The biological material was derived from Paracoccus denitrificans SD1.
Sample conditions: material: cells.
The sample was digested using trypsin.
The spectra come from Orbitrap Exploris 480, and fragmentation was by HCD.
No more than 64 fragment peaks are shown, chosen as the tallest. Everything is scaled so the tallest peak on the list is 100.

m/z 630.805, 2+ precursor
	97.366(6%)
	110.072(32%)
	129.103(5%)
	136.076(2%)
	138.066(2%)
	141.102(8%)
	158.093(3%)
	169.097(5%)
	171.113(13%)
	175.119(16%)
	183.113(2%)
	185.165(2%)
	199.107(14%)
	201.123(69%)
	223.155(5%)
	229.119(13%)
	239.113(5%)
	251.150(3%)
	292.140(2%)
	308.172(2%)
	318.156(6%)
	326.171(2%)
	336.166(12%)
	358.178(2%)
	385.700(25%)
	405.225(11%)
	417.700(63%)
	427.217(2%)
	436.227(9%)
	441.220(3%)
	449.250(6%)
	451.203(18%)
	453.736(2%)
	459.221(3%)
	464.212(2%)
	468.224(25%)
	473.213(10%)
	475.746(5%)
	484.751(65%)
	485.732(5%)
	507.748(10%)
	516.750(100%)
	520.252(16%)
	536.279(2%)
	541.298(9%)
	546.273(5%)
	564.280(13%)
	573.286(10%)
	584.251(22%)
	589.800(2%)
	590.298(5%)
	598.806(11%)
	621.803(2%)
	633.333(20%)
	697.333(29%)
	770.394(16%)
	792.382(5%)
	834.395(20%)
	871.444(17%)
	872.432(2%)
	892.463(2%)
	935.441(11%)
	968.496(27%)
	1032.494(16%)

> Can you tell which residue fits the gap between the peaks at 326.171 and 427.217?
Spacing 101.046 -> threonine (T), residue mass 101.048.

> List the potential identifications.
DLPTHIDFM[+15.9949]R [0.99]

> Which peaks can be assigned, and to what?
175.119  y1+
584.251  y4+
697.333  y5+
834.395  y6+
417.700  y6++
935.441  y7+
468.224  y7++
1032.494  y8+
516.750  y8++
573.286  y9++
229.119  b2+
326.171  b3+
427.217  b4+
564.280  b5+
792.382  b7+
158.093  y1-NH3+
405.225  y3-CH4SO+
520.252  y4-CH4SO+
633.333  y5-CH4SO+
770.394  y6-CH4SO+
385.700  y6-CH4SO++
871.444  y7-CH4SO+
436.227  y7-CH4SO++
459.221  y7-H2O++
968.496  y8-CH4SO+
484.751  y8-CH4SO++
507.748  y8-H2O++
546.273  b5-H2O+
201.123  a2+
536.279  a5+
598.806  parent-CH4SO++
621.803  parent-H2O++
171.113  int PT-CO
199.107  int PT
223.155  int HI-CO
239.113  int TH
251.150  int HI
318.156  int PTH-H2O
336.166  int PTH
449.250  int LPTH
110.072  H immonium